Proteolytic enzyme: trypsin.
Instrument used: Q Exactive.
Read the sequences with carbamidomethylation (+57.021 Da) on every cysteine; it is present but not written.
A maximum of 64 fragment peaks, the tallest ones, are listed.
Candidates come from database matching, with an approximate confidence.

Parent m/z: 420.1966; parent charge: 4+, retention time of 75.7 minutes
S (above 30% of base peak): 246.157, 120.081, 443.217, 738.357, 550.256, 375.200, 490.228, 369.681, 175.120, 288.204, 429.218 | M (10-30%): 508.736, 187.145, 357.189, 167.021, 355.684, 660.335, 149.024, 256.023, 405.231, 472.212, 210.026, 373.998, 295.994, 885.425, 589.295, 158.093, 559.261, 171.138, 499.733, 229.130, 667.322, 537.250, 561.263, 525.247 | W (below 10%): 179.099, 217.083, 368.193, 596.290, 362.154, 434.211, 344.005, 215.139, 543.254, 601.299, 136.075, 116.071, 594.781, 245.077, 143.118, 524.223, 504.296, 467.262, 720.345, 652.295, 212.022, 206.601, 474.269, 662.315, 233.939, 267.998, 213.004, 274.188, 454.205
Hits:
- TLDRDHFMTADEAR: secure, 99%
PTMs: none
Calculated mass: 1676.7577 Da
Precursor mass error: -0.2 ppm
Explained intensity: 69%
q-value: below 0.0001
Precursor neutral mass: 1676.757 Da
Labelled peaks:
y1 175.120
y2 246.157
y3 375.200
y4 490.228
y5 561.263
y6 662.315
b2 215.139
b5 601.299
b6 738.357
b6²⁺ 369.681
b7 885.425
b7²⁺ 443.217
b8²⁺ 508.736
b9²⁺ 559.261
b10²⁺ 594.781
b11²⁺ 652.295
y1-NH3 158.093
y2-NH3 229.130
y3-H2O 357.189
y3-H2O²⁺ 179.099
y4-H2O 472.212
y5-H2O 543.254
b6-H2O 720.345
b7-H2O²⁺ 434.211
b8-H2O²⁺ 499.733
b9-H2O²⁺ 550.256
a2 187.145
internal DE-CO 217.083
internal DE 245.077
internal DRDH 524.223
imm F 120.081